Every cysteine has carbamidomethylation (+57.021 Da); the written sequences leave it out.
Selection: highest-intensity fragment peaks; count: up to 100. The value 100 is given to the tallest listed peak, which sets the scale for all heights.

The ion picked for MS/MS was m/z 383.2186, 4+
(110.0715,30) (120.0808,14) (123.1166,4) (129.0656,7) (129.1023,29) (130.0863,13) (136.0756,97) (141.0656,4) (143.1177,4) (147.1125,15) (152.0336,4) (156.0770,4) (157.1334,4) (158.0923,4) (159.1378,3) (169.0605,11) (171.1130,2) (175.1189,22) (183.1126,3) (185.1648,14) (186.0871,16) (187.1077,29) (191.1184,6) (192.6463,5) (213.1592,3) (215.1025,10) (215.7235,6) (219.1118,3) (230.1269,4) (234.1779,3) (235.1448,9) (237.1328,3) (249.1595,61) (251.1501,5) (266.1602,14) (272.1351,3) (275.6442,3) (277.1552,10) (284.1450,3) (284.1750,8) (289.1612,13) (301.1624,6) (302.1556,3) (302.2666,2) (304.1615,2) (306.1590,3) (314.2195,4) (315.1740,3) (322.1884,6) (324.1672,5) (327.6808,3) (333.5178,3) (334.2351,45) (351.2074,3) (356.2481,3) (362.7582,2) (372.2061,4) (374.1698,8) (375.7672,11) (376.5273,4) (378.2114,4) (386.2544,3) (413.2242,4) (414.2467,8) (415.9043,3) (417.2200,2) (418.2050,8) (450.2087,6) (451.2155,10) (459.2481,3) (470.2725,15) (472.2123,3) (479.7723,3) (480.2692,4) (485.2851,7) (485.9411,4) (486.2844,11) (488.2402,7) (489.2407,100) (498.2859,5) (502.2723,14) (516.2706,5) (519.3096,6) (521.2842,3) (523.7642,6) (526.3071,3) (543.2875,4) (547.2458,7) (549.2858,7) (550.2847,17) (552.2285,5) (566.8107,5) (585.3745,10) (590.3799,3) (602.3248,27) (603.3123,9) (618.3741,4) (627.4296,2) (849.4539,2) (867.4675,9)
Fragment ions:
110.0715 → H immonium
129.1023 → y1-H2O
130.0863 → y1-NH3
147.1125 → y1
158.0923 → a2
169.0605 → b2-NH3
186.0871 → b2
266.1602 → y2-H2O
284.1750 → y2
378.2114 → y10+++
415.9043 → y11+++
470.2725 → y4
498.2859 → y9++
566.8107 → y10++
849.4539 → y8-H2O
867.4675 → y8
Hits:
1) GQVIHKPNSVSVHK (confidence 90%)
Chemical formula: C67H112N22O19 | Calculated monoisotopic mass: 1528.8474 Da | Cleavages seen: 8 of 13 | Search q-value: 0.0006 | Source protein: Elongation factor Tu, chloroplastic (Tuf1, D8LDT2) | Neutral mass: 1528.845 Da | Order not fixed by the main ion series: G1-Q2, P7-V10, S11-V12

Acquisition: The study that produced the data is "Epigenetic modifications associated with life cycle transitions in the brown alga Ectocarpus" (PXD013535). The sample is from Ectocarpus siliculosus. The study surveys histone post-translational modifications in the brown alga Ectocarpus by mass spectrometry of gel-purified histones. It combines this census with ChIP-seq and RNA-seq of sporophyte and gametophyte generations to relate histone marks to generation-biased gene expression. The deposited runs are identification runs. The digesting enzyme was trypsin. Fragment spectra were generated by HCD and measured on Q Exactive HF-X.